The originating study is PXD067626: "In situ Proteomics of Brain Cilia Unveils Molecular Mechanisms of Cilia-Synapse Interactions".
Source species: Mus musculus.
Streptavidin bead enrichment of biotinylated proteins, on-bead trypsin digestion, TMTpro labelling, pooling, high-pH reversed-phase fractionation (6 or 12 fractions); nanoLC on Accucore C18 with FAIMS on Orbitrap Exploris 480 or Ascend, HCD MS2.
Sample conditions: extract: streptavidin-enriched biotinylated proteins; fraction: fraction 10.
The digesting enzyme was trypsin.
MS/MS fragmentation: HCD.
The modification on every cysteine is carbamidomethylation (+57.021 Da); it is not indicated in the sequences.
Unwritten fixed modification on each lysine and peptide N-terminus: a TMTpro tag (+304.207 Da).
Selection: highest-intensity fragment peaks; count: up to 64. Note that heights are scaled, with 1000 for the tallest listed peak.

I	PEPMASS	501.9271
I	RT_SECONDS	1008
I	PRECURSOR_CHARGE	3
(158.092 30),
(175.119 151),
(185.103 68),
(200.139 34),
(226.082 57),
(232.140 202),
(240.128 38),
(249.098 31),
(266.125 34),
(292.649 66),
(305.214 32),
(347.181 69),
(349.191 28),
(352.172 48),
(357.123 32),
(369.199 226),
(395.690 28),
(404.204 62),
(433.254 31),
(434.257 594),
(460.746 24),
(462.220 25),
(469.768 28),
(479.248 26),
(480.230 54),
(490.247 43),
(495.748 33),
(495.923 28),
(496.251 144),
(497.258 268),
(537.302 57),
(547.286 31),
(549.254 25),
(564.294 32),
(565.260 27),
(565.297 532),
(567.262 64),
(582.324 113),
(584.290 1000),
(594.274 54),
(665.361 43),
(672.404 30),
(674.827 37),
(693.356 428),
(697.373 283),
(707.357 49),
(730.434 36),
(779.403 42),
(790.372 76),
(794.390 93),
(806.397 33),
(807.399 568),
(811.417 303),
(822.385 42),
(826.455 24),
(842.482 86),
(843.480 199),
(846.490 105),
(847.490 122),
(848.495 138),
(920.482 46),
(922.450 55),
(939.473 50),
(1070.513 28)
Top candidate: EMQNLSQHGR
Chance of being right: 0.99
Other possibilities: none
Mass error: +0.7 ppm
Intensity explained: 77%
Taxon: Mus musculus
Neutral mass: 1502.759 Da
Peaks accounted for: y1 at 175.119 | y2 at 232.140 | y3 at 369.199 | y3²⁺ at 185.103 | y4 at 497.258 | y5 at 584.290 | y5²⁺ at 292.649 | y6 at 697.373 | y6²⁺ at 349.191 | y7 at 811.417 | y8 at 939.473 | y9 at 1070.513 | b1 at 434.257 | b2 at 565.297 | b3 at 693.356 | b4 at 807.399 | b5 at 920.482 | y1-NH3 at 158.092 | y3-NH3 at 352.172 | y4-H2O at 479.248 | y4-NH3 at 480.230 | y5-NH3 at 567.262 | y7-NH3 at 794.390 | y8-NH3 at 922.450 | b2-H2O at 547.286 | b4-NH3 at 790.372 | a2 at 537.302 | a3 at 665.361 | a4 at 779.403 | precursor-H2O³⁺ at 495.923 | precursor-NH3³⁺ at 496.251 | int. QH at 266.125 | intact tag at 305.214